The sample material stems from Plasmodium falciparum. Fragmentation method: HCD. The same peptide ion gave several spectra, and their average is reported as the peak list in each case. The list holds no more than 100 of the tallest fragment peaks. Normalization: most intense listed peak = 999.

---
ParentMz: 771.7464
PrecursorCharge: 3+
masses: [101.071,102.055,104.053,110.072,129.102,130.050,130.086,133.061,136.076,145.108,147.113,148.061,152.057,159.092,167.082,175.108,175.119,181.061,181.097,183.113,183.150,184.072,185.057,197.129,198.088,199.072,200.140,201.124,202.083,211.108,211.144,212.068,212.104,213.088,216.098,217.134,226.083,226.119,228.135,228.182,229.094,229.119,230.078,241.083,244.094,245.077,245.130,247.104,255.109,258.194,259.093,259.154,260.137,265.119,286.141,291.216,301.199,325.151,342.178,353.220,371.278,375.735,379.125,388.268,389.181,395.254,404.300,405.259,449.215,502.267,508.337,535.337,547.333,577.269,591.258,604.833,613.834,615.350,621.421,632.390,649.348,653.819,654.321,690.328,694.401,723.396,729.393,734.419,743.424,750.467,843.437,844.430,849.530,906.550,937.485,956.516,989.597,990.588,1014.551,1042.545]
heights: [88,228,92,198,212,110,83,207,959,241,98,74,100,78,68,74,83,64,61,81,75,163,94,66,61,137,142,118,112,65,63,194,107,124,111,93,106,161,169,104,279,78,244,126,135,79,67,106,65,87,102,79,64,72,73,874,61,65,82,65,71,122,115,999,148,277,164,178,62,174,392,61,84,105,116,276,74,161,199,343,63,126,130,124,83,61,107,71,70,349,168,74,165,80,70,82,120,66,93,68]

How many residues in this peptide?
It has 18 residues.

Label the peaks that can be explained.
y1 +K[iTRAQ4plex] = 291.216 | y2 +P = 388.268 | y3 +F = 535.337 | y4 +P = 632.390 | y10++ = 653.819 | b1 +[iTRAQ4plex]-L = 258.194 | b2 +H = 395.254 | b3 +I = 508.337 | b4 +I = 621.421 | b5 +E = 750.467 | b5++ = 375.735 | b6 +V = 849.530 | b7 +G = 906.550 | y5-NH3 = 743.424 | y8-H3PO4 = 1014.551 | y10-H3PO4++ = 604.833 | b8-H2O = 989.597 | int(EVG) = 286.141 | int(PFP) = 342.178 | Imm-Q = 101.071 | Imm-E = 102.055 | Imm-H = 110.072 | intact tag = 145.108 | y10++ isotope = 654.321 | b8-H2O isotope = 990.588

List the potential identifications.
[iTRAQ4plex]-LHIIEVGTPPT[Phospho]GNQPFPK[iTRAQ4plex] (0.85) or [iTRAQ4plex]-LHIIEVGT[Phospho]PPTGNQPFPK[iTRAQ4plex] (0.15)
Too few site-determining ions to place the modification firmly.

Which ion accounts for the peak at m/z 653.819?
m/z 653.819, ion y10++, the last 10 residues (PPTGNQPFPK), charge 2+.

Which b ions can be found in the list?
b1, b2, b3, b4, b5, b6 and b7.

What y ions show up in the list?
y1, y2, y3, y4 and y10.